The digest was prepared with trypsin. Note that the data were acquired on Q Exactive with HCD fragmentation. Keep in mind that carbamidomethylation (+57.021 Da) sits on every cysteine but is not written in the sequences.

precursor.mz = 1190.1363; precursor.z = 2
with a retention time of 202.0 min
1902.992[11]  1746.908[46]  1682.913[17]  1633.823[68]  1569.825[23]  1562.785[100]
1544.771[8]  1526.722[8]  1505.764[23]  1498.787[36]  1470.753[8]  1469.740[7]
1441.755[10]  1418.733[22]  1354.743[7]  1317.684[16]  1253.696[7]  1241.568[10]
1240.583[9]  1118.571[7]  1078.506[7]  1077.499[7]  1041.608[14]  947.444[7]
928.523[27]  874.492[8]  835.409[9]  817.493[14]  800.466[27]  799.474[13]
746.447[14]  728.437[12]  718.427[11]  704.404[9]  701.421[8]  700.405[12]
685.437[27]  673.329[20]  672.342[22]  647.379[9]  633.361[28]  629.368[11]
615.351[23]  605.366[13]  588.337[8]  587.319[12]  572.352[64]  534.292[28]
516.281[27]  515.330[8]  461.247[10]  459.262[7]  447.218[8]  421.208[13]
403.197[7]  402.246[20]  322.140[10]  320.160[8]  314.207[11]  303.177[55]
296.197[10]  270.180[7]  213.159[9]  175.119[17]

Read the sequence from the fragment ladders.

Charge 2+ and m/z 1190.1363 put the neutral mass of the precursor at 2378.258 Da.

y ions, from the C-terminus, starting at water plus a proton (19.018):
y1 175.119: +156.101 = R
y? 303.177: +128.058 = a gap consistent with Q, or A + G
y? 402.246: +99.069 = V
y? 515.330: +113.084 = L/I
y? 572.352: +57.022 = G
y? 685.437: +113.085 = L/I
y? 800.466: +115.029 = D
y? 928.523: +128.057 = Q
y? 1041.608: +113.085 = L/I
y? 1317.684: +276.076 = a gap consistent with E + M(+15.99)
y? 1418.733: +101.049 = T
y? 1505.764: +87.031 = S
y? 1562.785: +57.021 = G
y? 1633.823: +71.038 = A
y? 1746.908: +113.085 = L/I
y? 1902.992: +156.084 = a gap consistent with R, or G + V
How far from the last y ion to MH+? 476.27 = residues left unassigned

b ions read from the N-terminal end; the starting point is a proton (1.007):
b2 213.159: +212.152 = a gap consistent with L/I + V
b3 314.207: +101.048 = T
b5 534.292: +220.085 = a gap consistent with G + Y
b6 633.361: +99.069 = V
b7 746.447: +113.086 = L/I

From b 314.207, y 1902.992 and the neutral mass: 163.07 = Y
From b 534.292, y 1902.992 and the neutral mass: 57.01 = G

That gives [gap 212.152]TYGVLAGST[gap 276.076]LQDLGLV[gap 128.058]R; these steps do not settle the rest. L is written for L/I.

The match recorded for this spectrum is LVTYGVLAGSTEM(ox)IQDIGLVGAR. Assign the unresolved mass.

LV weighs 212.152, for the gap of 212.152.
EM(ox) weighs 276.078, for the gap of 276.076.
GA weighs 128.059, for the gap of 128.058.
The peptide's calculated mass is 2378.252 Da.

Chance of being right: 99%
Peaks accounted for: y1 = 175.12, y3 = 303.18, y4 = 402.25, y5 = 515.33, y6 = 572.35, y7 = 685.44, y8 = 800.47, y9 = 928.52, y10 = 1041.61, y12 = 1317.68, y13 = 1418.73, y14 = 1505.76, y15 = 1562.79, y16 = 1633.82, y17 = 1746.91, y19 = 1902.99, b2 = 213.16, b3 = 314.21, b5 = 534.29, b6 = 633.36, b7 = 746.45, y15-64 = 1498.79, y15-18 = 1544.77, y16-64 = 1569.83, y17-64 = 1682.91, b3-18 = 296.20, b4-18 = 459.26, b5-18 = 516.28, b6-18 = 615.35, b7-18 = 728.44, b8-18 = 799.47, a6 = 605.37, internal GVL = 270.18, internal YGV = 320.16, internal TYG = 322.14, internal VTYG = 421.21